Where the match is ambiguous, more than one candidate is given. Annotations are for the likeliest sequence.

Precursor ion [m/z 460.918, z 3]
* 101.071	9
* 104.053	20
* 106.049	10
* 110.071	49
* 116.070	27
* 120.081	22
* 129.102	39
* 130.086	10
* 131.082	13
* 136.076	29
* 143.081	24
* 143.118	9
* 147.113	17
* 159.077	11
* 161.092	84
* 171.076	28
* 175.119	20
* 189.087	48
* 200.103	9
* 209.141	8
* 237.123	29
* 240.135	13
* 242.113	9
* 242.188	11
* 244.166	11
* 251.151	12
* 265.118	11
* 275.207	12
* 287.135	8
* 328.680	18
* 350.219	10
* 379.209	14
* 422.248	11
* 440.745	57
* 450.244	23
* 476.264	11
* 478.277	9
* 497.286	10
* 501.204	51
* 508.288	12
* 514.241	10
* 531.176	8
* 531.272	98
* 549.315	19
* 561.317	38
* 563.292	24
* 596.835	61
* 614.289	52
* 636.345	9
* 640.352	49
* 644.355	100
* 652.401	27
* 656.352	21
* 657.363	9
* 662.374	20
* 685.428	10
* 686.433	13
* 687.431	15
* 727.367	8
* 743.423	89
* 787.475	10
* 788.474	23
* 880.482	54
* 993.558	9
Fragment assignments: 175.119 [y1 +R]; 531.272 [y4 +PVC[Carbamidomethyl]]; 644.355 [y5 +L]; 743.423 [y6 +V]; 880.482 [y7 +H]; 440.745 [y7++]; 993.558 [y8 +L]; 497.286 [y8++]; 561.317 [y10++ +GA]; 596.835 [y11++ +A]; 640.352 [y12++ +S]; 189.087 [b2 +TS]; 514.241 [y4-NH3]; 171.076 [b2-H2O]; 242.113 [b3-H2O]; 161.092 [a2]; 131.082 [int. SA-CO]; 159.077 [int. SA]; 200.103 [int. AGA]; 251.151 [int. LH]; 287.135 [int. SAGA]; 350.219 [int. LHV]; 379.209 [int. GALH]; 110.071 [immonium H]
Rank 1: TSAGALHVLPVC[Carbamidomethyl]R
Conf.: 99%
Formula: C59H101N19O17S; Monoisotopic mass: 1379.7344 Da; Backbone bonds with an ion: 9 of 12; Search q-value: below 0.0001; Neutral mass: 1379.732 Da

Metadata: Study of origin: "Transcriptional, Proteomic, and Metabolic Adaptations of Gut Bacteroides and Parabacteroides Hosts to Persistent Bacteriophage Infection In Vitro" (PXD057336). The sample was digested using trypsin. The fragmentation method was HCD, and the measurements were made on Orbitrap Exploris 480.